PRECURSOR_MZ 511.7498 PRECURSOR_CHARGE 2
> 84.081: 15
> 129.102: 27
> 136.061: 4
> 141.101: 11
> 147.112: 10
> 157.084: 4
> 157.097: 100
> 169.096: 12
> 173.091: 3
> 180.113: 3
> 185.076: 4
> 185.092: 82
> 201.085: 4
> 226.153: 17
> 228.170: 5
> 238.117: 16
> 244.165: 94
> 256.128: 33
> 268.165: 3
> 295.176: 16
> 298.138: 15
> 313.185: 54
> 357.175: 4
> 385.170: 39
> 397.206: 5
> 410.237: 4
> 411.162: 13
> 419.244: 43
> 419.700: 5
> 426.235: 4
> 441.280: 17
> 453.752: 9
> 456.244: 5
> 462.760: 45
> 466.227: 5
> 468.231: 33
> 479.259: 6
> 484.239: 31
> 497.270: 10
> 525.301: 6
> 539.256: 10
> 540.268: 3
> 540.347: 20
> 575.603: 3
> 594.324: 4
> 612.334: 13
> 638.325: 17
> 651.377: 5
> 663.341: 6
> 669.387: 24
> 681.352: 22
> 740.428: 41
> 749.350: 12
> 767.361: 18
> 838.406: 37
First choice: SPAEVKS[Phospho]PK (likely)
Interpreted peaks: 84.08 (immonium K-NH3) | 129.10 (y1-H2O) | 141.10 (internal PA-CO) | 147.11 (y1) | 157.10 (a2) | 169.10 (internal PA) | 173.09 (internal AE-CO) | 185.09 (b2) | 201.09 (internal AE) | 226.15 (y2-H2O) | 228.17 (internal VK) | 238.12 (b3-H2O) | 244.17 (y2) | 256.13 (b3) | 298.14 (internal PAE) | 313.19 (y3-H3PO4) | 357.18 (a4) | 385.17 (b4) | 397.21 (internal PAEV) | 411.16 (y3) | 419.24 (y8-H3PO4(2+)) | 441.28 (y4-H3PO4) | 456.24 (a5) | 462.76 (precursor-H3PO4(2+)) | 466.23 (b5-H2O) | 468.23 (y8(2+)) | 484.24 (b5) | 525.30 (internal PAEVK) | 539.26 (y4) | 540.35 (y5-H3PO4) | 594.32 (b6-H2O) | 612.33 (b6) | 638.33 (y5) | 669.39 (y6-H3PO4) | 681.35 (b7-H3PO4) | 740.43 (y7-H3PO4) | 749.35 (y6-H2O) | 767.36 (y6) | 838.41 (y7)

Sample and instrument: The study's record names Macaca mulatta and Rattus norvegicus. The sample: material: dorsolateral prefrontal cortex; time: 7 years of age; age group: young; extract: heat-stable fraction, TiO2 phosphopeptide enrichment. The digesting enzyme was trypsin. The instrument used was Q Exactive.